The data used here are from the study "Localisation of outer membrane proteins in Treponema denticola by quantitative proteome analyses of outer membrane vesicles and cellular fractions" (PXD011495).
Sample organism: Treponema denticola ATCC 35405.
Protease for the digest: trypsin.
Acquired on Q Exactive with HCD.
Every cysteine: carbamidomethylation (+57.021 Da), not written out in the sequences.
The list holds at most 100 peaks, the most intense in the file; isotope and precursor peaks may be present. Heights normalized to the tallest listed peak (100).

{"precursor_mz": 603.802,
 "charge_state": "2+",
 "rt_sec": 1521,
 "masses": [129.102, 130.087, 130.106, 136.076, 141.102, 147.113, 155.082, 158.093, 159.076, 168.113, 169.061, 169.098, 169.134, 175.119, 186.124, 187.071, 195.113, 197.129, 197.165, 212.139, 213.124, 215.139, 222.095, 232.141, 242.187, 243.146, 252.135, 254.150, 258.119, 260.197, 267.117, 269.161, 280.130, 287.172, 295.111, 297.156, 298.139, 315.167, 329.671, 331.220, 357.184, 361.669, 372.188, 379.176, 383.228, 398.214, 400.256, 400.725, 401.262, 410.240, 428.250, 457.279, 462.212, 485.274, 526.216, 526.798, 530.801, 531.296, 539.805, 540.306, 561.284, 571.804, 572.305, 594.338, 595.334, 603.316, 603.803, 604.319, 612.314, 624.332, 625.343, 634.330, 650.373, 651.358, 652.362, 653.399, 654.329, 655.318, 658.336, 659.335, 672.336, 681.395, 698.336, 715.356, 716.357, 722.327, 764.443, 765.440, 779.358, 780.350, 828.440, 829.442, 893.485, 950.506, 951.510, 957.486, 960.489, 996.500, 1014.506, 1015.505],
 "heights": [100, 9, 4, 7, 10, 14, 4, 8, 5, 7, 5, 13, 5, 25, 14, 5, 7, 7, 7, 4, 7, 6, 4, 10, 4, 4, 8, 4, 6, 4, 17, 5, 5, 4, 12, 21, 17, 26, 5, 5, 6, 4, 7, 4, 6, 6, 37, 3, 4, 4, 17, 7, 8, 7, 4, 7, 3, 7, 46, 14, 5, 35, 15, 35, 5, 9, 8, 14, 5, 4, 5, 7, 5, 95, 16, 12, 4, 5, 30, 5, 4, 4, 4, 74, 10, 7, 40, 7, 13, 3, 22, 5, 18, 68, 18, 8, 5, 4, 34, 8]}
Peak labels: {"158.093": "y1-NH3", "168.113": "b2-H2O", "169.098": "b2-NH3", "175.119": "y1", "186.124": "b2", "232.141": "y2", "287.172": "a3", "297.156": "b3-H2O", "298.139": "b3-NH3", "315.167": "b3", "329.671": "y6-CH4SO²⁺", "361.669": "y6²⁺", "379.176": "y3", "400.256": "a4", "401.262": "a4+i", "410.240": "b4-H2O", "428.250": "b4", "457.279": "a5", "462.212": "y4-CH4SO", "485.274": "b5", "526.216": "y4", "561.284": "y5-CH4SO", "571.804": "parent-CH4SO²⁺", "572.305": "parent-CH4SO²⁺+i", "603.803": "parent²⁺", "653.399": "a7", "658.336": "y6-CH4SO", "659.335": "y6-CH4SO+i", "681.395": "b7", "715.356": "y7-CH4SO", "716.357": "y7-CH4SO+i", "722.327": "y6", "779.358": "y7", "828.440": "b8", "829.442": "b8+i", "957.486": "y9-CH4SO", "1014.506": "y10-CH4SO", "1015.505": "y10-CH4SO+i"}
Best hit: KGEIGPVM(ox)M(ox)GR [firm, 99%]
Bonds covered: 8 of 10
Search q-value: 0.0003
Protein: Urocanate hydratase (hutU, Q73JG9)
Taxon: Treponema denticola
Neutral mass: 1205.589 Da